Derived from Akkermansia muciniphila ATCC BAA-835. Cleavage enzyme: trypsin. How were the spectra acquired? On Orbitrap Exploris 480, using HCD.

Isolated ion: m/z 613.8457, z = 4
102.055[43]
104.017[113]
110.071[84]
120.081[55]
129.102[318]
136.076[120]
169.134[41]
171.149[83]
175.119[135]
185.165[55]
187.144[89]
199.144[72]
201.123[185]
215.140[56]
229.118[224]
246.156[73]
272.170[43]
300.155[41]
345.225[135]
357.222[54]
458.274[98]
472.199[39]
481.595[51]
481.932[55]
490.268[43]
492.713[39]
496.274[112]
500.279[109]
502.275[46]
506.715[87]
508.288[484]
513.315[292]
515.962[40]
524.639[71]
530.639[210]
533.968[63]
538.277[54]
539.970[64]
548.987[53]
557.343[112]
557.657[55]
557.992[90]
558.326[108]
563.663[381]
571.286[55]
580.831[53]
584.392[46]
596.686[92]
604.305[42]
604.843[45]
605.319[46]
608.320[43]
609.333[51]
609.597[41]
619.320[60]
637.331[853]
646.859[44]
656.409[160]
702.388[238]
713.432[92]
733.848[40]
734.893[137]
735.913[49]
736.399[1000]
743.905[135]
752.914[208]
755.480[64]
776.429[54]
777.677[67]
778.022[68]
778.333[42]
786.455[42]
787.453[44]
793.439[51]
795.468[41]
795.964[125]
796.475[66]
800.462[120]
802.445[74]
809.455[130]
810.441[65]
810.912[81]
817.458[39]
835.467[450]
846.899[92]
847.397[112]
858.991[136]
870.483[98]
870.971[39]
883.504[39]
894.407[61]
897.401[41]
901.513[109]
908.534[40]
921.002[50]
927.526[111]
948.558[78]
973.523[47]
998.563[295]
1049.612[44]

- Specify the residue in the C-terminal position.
  R, that is, arginine.

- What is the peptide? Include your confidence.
  TRVGVVTSTKMDKTIVVEYVAR
Certainty: 99%
Close rivals: none in contention

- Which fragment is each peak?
  175.119 is y1, 246.156 is y2, 345.225 is y3, 508.288 is y4, 637.331 is y5, 736.399 is y6, 835.467 is y7, 948.558 is y8, 1049.612 is y9, 646.859 is y11(2+), 776.429 is y13(2+), 870.483 is y15(2+), 921.002 is y16(2+), 357.222 is b3, 513.315 is b5, 713.432 is b7, 800.462 is b8, 901.513 is b9, 580.831 is b11(2+), 702.388 is b13(2+), 752.914 is b14(2+), 502.275 is b14(3+), 809.455 is b15(2+), 539.970 is b15(3+), 858.991 is b16(2+), 908.534 is b17(2+), 619.320 is y5-H2O, 817.458 is y7-H2O, 883.504 is b9-H2O, 743.905 is b14-H2O(2+), 609.597 is prec-NH3(4+), 171.149 is internal-VV-CO, 187.144 is internal-TI-CO, 199.144 is internal-VV, 201.123 is internal-VT, 215.140 is internal-TI, 229.118 is internal-VE, 102.055 is E immonium, 136.076 is Y immonium